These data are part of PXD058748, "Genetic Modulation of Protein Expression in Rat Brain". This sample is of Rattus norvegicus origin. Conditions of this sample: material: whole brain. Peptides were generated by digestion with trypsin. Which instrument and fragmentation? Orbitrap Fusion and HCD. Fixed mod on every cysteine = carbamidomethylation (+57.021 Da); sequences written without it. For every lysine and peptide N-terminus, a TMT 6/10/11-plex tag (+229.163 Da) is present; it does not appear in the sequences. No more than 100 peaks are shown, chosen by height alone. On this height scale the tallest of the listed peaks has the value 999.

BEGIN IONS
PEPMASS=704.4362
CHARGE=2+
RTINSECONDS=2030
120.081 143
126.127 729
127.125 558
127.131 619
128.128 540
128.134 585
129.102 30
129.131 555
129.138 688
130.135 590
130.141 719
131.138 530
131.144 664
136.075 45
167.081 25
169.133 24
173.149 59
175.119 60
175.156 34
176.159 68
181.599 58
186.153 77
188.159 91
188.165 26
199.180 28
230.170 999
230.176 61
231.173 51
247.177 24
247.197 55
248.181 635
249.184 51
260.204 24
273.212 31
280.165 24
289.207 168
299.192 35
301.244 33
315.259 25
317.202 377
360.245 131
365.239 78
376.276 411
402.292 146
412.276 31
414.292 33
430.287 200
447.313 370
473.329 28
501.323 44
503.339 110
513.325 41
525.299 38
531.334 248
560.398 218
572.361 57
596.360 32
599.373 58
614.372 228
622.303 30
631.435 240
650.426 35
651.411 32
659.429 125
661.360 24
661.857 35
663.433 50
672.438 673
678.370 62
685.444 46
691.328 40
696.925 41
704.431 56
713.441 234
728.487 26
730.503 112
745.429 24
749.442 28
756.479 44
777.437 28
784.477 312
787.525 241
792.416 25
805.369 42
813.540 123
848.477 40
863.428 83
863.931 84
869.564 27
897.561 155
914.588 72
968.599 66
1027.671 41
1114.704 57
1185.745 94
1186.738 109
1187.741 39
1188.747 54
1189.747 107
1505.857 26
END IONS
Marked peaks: 376.276 y1 +K | 447.313 y2 +A | 560.398 y3 +L | 631.435 y4 +A | 730.503 y5 +V | 317.202 b1 +S | 430.287 b2 +L | 531.334 b3 +T | 678.370 b4 +M(+15.99) | 777.437 b5 +V | 848.477 b6 +A | 813.540 y6-CH4SO | 914.588 y7-CH4SO | 1027.671 y8-CH4SO | 412.276 b2-H2O | 513.325 b3-H2O | 614.372 b4-CH4SO | 713.441 b5-CH4SO | 784.477 b6-CH4SO | 897.561 b7-CH4SO | 968.599 b8-CH4SO | 289.207 a1 | 402.292 a2 | 503.339 a3 | 749.442 a5 | 672.438 prec-CH4SO++ | 230.170 cleaved tag | 126.127 tag reporter | 127.125 tag reporter | 127.131 tag reporter | 128.128 tag reporter | 128.134 tag reporter | 129.131 tag reporter | 129.138 tag reporter | 130.135 tag reporter | 130.141 tag reporter | 131.138 tag reporter | 131.144 tag reporter | 231.173 cleaved tag 13C
Hits:
- SLTM(+15.99)VALAK, probability 99%
Modified residues: oxidation on M4
Elemental formula: C57[13C]8H116N12[15N]2O17S
Theoretical neutral mass: 1406.8573 Da
Precursor error: +0.4 ppm
Share of listed intensity explained: 76%
Bond coverage: 8 of 8
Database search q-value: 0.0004
From protein: Serine beta-lactamase-like protein LACTB, mitochondrial (Lactb, D3ZFJ6)
Position in protein: 166-174
Protein's organism: Rattus norvegicus
Order not fixed by the main ion series: none